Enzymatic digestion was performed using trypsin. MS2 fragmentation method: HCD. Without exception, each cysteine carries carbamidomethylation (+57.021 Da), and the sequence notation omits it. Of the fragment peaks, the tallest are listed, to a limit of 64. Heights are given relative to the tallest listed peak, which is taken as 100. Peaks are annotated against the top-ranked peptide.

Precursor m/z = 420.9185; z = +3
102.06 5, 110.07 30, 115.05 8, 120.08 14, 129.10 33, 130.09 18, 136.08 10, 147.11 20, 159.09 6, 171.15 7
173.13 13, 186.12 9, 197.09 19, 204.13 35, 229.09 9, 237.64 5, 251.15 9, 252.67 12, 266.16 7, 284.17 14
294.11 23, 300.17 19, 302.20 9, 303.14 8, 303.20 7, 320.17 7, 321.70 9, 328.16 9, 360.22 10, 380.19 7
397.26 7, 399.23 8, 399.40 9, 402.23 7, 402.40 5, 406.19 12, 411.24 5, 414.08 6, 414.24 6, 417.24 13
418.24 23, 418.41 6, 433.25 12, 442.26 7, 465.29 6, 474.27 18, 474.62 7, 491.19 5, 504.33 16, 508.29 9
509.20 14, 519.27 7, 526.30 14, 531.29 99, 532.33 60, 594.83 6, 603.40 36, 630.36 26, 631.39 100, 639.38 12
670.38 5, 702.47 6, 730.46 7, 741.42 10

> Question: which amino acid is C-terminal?
Lysine (K).

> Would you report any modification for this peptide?
Negative.

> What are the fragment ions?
[(147.11, "y1 +K"), (204.13, "y2 +G"), (303.20, "y3 +V"), (360.22, "y4 +G"), (417.24, "y5 +G"), (474.27, "y6 +G"), (237.64, "y6++"), (531.29, "y7 +G"), (630.36, "y8 +V"), (433.25, "b3 +YRL"), (532.33, "b4 +V"), (631.39, "b5 +V"), (730.46, "b6 +V"), (129.10, "y1-H2O"), (130.09, "y1-NH3"), (186.12, "y2-H2O"), (303.14, "b2-NH3"), (414.24, "b8-NH3++"), (442.26, "b9-H2O++"), (504.33, "a4"), (603.40, "a5"), (702.47, "a6"), (115.05, "internal-GG"), (229.09, "internal-GGGG"), (136.08, "Y immonium")]

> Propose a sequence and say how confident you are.
YRLVVVGGGGVGK
Est. probability: 99%

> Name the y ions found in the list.
y1, y2, y3, y4, y5, y6, y7 and y8.

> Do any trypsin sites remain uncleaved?
1, located after R2.